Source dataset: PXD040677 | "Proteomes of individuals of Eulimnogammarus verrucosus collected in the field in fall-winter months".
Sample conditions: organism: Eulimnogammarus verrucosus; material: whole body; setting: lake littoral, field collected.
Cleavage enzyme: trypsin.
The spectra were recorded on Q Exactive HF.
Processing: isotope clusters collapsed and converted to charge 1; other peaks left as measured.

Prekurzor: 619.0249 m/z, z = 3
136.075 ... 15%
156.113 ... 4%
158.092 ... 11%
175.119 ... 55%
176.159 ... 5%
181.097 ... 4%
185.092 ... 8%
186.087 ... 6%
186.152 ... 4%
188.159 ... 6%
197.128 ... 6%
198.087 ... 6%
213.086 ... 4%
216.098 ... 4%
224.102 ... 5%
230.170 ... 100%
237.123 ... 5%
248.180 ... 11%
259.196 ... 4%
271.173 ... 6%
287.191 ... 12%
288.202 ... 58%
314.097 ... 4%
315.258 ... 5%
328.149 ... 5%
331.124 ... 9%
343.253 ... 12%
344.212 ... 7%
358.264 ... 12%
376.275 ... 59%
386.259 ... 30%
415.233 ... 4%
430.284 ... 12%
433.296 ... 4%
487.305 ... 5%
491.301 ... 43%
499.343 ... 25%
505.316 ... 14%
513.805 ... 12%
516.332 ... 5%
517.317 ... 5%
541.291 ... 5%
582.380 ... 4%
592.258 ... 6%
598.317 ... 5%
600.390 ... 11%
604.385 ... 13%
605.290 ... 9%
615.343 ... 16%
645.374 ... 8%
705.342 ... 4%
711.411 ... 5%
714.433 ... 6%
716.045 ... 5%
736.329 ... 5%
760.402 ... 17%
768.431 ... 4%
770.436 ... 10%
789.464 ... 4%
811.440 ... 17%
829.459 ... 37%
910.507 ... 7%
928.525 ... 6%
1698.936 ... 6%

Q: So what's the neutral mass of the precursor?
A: The neutral mass is 1854.053 Da, from (m/z − 1.00728) × 3.

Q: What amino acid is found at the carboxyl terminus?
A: R (arginine).

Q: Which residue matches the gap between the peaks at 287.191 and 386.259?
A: Observed difference: 99.068. Matching residue: valine (V). Residue mass: 99.068.

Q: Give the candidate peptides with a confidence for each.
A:
* (tmt)-GVITNDVVGRPTELR, confident, 99%

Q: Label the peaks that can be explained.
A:
158.09 y1-17
175.12 y1
198.09 internal TN-18
216.10 internal TN
230.17 cleaved tag
259.20 a1
271.17 y2-17
287.19 b1
288.20 y2
328.15 internal PTE
331.12 internal TND
358.26 a2
386.26 b2
499.34 b3
513.81 y9(2+)
582.38 b4-18
598.32 y5-17
600.39 b4
615.34 y5
714.43 b5
829.46 b6
928.53 b7

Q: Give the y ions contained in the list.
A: y1, y2, y5 and y9.